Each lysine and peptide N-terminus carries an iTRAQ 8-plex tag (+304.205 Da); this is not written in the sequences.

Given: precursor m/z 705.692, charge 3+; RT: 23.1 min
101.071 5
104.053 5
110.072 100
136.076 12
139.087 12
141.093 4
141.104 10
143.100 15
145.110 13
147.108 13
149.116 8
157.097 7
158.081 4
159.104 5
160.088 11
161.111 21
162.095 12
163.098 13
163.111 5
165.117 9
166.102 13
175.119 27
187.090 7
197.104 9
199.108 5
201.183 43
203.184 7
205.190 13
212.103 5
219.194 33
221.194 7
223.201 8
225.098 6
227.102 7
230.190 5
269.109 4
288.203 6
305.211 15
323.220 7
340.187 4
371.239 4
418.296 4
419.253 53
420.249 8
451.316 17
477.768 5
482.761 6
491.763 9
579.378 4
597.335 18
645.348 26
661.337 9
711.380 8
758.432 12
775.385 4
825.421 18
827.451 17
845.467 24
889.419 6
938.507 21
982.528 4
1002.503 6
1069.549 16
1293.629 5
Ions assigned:
| m/z | ion |
|---|---|
| 104.053 | imm M |
| 110.072 | imm H |
| 175.119 | y1 |
| 305.211 | cleaved tag |
| 340.187 | int(PEI) |
| 371.239 | y3-CH4SO |
| 419.253 | b1 |
| 482.761 | b6-H2O++ |
| 491.763 | b6++ |
| 597.335 | y5-CH4SO |
| 645.348 | b3 |
| 661.337 | y5 |
| 711.380 | y6-CH4SO |
| 758.432 | b4 |
| 775.385 | y6 |
| 825.421 | y7-CH4SO |
| 827.451 | b5-H2O |
| 845.467 | b5 |
| 889.419 | y7 |
| 938.507 | y8-CH4SO |
| 982.528 | b6 |
| 1002.503 | y8 |
| 1069.549 | y9-CH4SO |
| 1293.629 | y11-CH4SO |
Assignment: NPEISHMLNNPELM(+15.99)R [0.99]
Modifications: oxidation on M14 | Bond coverage: 10 of 14 | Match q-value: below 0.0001 | Protein: Ubiquilin-4 (A0A3Q1FJ20) | Protein's organism: Acanthochromis polyacanthus | Residues the ladder does not order: P2-E3, P11-M14

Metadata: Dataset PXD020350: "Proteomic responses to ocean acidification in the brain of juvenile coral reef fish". The sample derives from Acanthochromis polyacanthus. Sample details: material: whole brain; time: juvenile, 5 weeks old; extract: protein, tryptic peptides, SCX fractionated; mixed channels: control and elevated CO2 (short-term, long-term, inter-generational) for sensitive and tolerant parental phenotypes. The peptides result from digestion with trypsin. The mass spectrometer was Q Exactive HF.